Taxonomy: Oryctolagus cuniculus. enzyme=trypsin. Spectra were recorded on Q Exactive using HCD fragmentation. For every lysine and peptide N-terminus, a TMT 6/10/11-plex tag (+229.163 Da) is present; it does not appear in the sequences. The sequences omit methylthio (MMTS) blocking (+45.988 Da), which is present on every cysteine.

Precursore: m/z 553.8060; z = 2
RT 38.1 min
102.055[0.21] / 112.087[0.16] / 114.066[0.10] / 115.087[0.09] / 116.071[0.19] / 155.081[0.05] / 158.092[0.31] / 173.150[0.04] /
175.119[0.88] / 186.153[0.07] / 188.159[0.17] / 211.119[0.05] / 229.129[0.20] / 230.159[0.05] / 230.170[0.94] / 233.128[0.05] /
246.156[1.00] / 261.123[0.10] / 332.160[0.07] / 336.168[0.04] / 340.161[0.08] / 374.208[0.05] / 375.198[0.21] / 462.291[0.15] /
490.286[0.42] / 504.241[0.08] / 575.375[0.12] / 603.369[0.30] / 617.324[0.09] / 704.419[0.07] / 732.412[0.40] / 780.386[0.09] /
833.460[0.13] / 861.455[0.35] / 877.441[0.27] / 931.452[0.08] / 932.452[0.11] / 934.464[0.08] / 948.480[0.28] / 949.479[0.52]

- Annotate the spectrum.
  246.156 is y2 | 230.170 is whole tag | 175.119 is y1 | 490.286 is b2 | 732.412 is b4 | 861.455 is b5 | 158.092 is y1-17 | 603.369 is b3 | 375.198 is y3 | 102.055 is Imm-E | 229.129 is y2-17 | 112.087 is Imm-R-17 | 462.291 is a2 | 833.460 is a5 | 575.375 is a3 | 617.324 is y5 | 780.386 is y6 | 504.241 is y4 | 704.419 is a4

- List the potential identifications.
  PYIEEAR - 0.99